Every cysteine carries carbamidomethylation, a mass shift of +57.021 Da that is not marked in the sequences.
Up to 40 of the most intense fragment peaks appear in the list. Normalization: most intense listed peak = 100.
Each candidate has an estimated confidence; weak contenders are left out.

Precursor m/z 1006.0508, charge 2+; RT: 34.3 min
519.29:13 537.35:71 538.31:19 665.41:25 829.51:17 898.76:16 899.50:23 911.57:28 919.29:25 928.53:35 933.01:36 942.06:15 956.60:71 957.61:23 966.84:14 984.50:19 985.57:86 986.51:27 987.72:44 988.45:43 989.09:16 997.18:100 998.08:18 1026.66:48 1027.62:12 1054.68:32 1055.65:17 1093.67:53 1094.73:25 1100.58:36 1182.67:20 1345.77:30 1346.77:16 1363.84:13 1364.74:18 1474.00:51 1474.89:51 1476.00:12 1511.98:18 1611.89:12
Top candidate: RATHAYGLDDIAIVPSRR
Match probability: 60%
Observed mass: 2010.087 Da
Ion assignments:
519.29 13 b5-H2O+
537.35 71 b5+
538.31 19 b5+ isotope
665.41 25 unassigned
829.51 17 unassigned
898.76 16 unassigned
899.50 23 unassigned
911.57 28 y8+
919.29 25 b17++ or y17-H2O++
928.53 35 unassigned
933.01 36 unassigned
942.06 15 unassigned
956.60 71 unassigned
957.61 23 unassigned
966.84 14 unassigned
984.50 19 unassigned
985.57 86 b9+
986.51 27 b9+ isotope
987.72 44 unassigned
988.45 43 unassigned
989.09 16 unassigned
997.18 100 p-H2O++
998.08 18 unassigned
1026.66 48 y9+
1027.62 12 y9+ isotope
1054.68 32 unassigned
1055.65 17 unassigned
1093.67 53 unassigned
1094.73 25 unassigned
1100.58 36 b10+
1182.67 20 unassigned
1345.77 30 unassigned
1346.77 16 unassigned
1363.84 13 unassigned
1364.74 18 unassigned
1474.00 51 unassigned
1474.89 51 y13+
1476.00 12 y13+ isotope
1511.98 18 unassigned
1611.89 12 unassigned

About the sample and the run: The sample was prepared from Cutibacterium granulosum DSM 20700. Enzyme used for proteolysis: trypsin. Instrument = Orbitrap Fusion Lumos; fragmentation = CID. Fragment m/z values are accurate only to about 0.5.